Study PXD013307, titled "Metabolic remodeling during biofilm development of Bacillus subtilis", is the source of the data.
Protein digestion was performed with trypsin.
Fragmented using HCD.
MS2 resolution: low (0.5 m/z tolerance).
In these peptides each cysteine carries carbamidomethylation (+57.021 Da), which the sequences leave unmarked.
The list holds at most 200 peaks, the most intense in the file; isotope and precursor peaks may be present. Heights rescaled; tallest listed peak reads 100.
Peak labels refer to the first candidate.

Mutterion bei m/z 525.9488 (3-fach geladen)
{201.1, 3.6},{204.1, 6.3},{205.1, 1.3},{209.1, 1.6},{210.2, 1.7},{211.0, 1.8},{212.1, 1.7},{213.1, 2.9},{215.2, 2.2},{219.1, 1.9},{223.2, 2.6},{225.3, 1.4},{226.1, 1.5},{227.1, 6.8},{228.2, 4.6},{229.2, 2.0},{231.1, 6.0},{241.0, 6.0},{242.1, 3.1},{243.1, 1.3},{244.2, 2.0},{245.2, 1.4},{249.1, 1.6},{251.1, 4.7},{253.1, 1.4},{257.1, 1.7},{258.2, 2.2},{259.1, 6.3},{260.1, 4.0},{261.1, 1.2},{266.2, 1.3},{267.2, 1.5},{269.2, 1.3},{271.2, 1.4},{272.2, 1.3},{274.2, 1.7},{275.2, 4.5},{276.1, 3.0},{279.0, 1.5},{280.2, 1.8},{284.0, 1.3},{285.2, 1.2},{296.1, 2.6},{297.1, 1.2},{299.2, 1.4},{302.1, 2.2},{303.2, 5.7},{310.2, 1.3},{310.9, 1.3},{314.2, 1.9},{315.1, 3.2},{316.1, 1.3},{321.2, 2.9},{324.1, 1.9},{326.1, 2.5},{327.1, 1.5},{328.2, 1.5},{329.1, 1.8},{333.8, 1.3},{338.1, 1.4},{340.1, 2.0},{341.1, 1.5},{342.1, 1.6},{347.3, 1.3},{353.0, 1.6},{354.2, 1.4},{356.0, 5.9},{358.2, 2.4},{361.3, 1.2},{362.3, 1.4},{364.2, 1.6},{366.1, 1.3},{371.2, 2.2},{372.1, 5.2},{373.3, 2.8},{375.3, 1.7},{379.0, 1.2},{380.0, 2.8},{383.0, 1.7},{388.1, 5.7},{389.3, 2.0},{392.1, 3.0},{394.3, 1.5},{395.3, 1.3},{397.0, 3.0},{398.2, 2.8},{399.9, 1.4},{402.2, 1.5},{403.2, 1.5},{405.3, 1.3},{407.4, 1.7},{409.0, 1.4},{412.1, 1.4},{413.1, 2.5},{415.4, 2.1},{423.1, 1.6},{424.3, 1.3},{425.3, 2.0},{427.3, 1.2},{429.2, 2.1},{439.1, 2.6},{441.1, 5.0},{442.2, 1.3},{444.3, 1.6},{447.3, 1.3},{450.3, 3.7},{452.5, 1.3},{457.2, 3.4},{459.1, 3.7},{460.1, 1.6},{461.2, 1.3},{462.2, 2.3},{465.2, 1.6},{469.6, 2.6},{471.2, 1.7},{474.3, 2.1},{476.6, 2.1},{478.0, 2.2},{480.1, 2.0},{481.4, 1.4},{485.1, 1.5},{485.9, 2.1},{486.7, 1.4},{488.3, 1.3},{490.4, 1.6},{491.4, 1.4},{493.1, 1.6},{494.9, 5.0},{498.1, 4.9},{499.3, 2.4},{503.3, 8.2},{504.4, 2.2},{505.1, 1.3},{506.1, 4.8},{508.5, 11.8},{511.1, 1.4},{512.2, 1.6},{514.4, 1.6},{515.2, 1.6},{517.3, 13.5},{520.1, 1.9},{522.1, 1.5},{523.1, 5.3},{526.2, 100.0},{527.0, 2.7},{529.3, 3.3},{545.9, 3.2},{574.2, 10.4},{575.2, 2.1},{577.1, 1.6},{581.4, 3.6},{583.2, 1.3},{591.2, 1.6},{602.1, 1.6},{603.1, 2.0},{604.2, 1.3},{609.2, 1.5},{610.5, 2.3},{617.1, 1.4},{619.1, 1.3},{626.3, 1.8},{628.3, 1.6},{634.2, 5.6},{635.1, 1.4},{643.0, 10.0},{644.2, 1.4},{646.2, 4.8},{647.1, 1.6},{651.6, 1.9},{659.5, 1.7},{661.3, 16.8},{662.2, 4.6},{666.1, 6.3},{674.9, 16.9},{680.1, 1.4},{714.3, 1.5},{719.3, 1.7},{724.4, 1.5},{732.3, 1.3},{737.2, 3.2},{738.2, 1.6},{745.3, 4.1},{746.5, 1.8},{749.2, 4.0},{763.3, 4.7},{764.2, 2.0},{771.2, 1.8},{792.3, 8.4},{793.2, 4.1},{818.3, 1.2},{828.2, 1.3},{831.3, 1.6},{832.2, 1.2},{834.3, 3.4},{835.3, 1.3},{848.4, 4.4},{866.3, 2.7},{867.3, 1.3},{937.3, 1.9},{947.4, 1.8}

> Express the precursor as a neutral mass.
1574.825 Da, obtained as 3 × (m/z − 1.00728).

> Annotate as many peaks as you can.
259.1 [y4++] | 275.2 [y2] | 388.1 [y3] | 389.3 [y3 isotope] | 517.3 [y4] | 583.2 [b5] | 646.2 [y5] | 647.1 [y5 isotope] | 674.9 [y11++] | 724.4 [y12++] | 745.3 [y6] | 746.5 [y6 isotope] | 831.3 [b7]

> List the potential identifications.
{"KVPEETM[Oxidation]VEELKK": "firm"}